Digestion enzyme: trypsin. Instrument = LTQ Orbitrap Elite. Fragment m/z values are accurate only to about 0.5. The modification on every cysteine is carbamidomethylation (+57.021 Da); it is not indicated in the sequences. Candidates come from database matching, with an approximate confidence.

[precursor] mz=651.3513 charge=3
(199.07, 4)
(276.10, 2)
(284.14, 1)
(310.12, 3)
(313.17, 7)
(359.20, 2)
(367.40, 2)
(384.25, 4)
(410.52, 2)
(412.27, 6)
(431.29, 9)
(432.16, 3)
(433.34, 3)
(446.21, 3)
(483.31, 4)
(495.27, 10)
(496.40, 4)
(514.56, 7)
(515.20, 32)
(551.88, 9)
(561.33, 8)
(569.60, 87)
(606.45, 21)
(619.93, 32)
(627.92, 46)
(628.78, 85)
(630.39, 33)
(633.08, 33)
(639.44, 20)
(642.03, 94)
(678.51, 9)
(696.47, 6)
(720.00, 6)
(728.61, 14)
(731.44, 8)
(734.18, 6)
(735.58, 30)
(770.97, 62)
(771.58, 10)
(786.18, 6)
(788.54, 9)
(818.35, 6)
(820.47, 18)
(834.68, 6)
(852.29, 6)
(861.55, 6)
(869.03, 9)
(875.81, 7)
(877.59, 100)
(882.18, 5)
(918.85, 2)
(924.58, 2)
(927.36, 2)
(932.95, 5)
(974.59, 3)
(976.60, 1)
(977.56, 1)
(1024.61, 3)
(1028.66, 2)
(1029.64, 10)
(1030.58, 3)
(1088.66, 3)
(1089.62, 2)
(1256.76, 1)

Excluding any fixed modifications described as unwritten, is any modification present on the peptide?
Yes, list a heavy SILAC label on R19.

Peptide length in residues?
The peptide has 19 residues.

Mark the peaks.
y3 +IHR[Label:13C(6)] = 431.29, y6 +QDN = 788.54, y9 +PSG = 1029.64, y9++ = 515.20, y12 +GAV = 1256.76, y12++ = 628.78, y15++ +ANV = 770.97, y16++ +V = 820.47, y17++ +N = 877.59, y18++ +V = 927.36, b2 +VV = 199.07, b3 +N = 313.17, b4 +V = 412.27, b5 +A = 483.31, b7 +NV = 696.47, y12-H2O++ = 619.93, y13++ or b7-H2O = 678.51, y14++ or b8-H2O = 735.58, y3 M+1 = 432.16, y9 M+1 = 1030.58

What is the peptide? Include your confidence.
VVNVANVGAVPSGQDNIHR[Label:13C(6)]
P(correct): 0.99
Other possibilities: none close

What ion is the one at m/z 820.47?
Identity of m/z 820.47: y16++ - the last 16 residues (VANVGAVPSGQDNIHR), charge 2+.

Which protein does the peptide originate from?
AP-3 complex subunit beta-1 (AP3B1, O00203), residues 1026 to 1044.